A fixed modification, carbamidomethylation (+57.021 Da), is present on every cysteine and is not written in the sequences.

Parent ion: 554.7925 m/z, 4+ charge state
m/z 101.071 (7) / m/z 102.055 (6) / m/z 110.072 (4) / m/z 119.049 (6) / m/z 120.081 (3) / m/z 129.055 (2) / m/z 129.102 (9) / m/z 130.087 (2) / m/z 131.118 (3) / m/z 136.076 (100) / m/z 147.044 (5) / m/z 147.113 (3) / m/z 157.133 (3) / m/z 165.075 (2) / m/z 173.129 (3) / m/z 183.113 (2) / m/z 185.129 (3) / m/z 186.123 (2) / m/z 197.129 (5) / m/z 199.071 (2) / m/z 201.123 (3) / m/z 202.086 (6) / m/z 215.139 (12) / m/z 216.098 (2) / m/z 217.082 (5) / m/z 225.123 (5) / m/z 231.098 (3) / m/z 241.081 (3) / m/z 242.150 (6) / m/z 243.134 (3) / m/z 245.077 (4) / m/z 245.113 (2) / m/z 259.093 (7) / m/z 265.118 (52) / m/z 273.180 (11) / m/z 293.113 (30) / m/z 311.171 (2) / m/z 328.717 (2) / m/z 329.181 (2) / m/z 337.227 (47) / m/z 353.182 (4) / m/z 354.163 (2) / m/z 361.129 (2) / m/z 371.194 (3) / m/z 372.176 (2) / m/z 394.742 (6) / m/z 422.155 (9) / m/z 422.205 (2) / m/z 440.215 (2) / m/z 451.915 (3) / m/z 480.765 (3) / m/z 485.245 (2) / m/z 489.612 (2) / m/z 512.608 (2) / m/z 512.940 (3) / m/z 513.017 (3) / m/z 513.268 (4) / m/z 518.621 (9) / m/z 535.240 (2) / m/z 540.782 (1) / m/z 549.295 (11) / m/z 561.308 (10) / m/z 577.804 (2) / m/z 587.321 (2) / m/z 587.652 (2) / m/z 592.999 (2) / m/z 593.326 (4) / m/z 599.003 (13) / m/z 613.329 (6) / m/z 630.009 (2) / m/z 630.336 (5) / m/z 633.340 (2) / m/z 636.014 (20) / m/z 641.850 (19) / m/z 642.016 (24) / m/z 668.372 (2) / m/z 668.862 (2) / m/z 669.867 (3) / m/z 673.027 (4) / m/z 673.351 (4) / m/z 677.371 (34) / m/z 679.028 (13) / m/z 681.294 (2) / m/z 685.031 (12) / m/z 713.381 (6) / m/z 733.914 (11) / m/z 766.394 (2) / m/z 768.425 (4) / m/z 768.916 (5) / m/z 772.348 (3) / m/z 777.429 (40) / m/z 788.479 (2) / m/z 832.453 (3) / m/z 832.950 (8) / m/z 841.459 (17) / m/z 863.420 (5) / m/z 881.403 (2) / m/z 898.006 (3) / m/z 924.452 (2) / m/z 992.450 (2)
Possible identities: {"YEELQSLAGKHGDDLRRTK": 0.99}
Modifications: none; Calculated monoisotopic mass: 2215.1345 Da; Backbone bonds with an ion: 13 of 18; From protein: Keratin, type II cytoskeletal 8 (KRT8, P05787); Protein positions: 286-304; Protein's organism: Homo sapiens
Labelled peaks:
m/z 147.113: y1 +K
m/z 337.227: y5^2
m/z 788.479: y6 +D
m/z 394.742: y6^2
m/z 480.765: y8^2 +GD
m/z 549.295: y9^2 +H
m/z 641.850: y11^2 +GK
m/z 677.371: y12^2 +A
m/z 451.915: y12^3
m/z 733.914: y13^2 +L
m/z 489.612: y13^3
m/z 777.429: y14^2 +S
m/z 518.621: y14^3
m/z 841.459: y15^2 +Q
m/z 561.308: y15^3
m/z 898.006: y16^2 +L
m/z 599.003: y16^3
m/z 642.016: y17^3 +E
m/z 685.031: y18^3 +E
m/z 293.113: b2 +YE
m/z 422.155: b3 +E
m/z 535.240: b4 +L
m/z 863.420: b7 +QSL
m/z 772.348: b14^2
m/z 129.102: y1-18
m/z 130.087: y1-17
m/z 328.717: y5-17^2
m/z 540.782: y9-17^2
m/z 633.340: y11-17^2
m/z 668.372: y12-18^2
m/z 668.862: y12-17^2
m/z 768.425: y14-18^2
m/z 768.916: y14-17^2
m/z 832.453: y15-18^2
m/z 832.950: y15-17^2
m/z 265.118: a2
m/z 157.133: int. LA-28
m/z 173.129: int. SL-28
m/z 183.113: int. SL-18
m/z 185.129: int. LA
m/z 186.123: int. GK
m/z 201.123: int. SL
m/z 215.139: int. EL-28
m/z 216.098: int. QS
m/z 225.123: int. EL-18
m/z 231.098: int. EE-28
m/z 241.081: int. EE-18
m/z 242.150: int. LQ
m/z 243.134: int. EL
m/z 259.093: int. EE
m/z 311.171: int. LQS-18
m/z 329.181: int. LQS
m/z 353.182: int. ELQ-18
m/z 371.194: int. ELQ
m/z 372.176: int. EEL
m/z 101.071: imm(Q)
m/z 102.055: imm(E)
m/z 110.072: imm(H)
m/z 136.076: imm(Y)

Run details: The sample under study is from Homo sapiens. Conditions of this sample: method: Q Exactive, LC-MS/MS. enzyme=trypsin. Precursor fragmentation: HCD.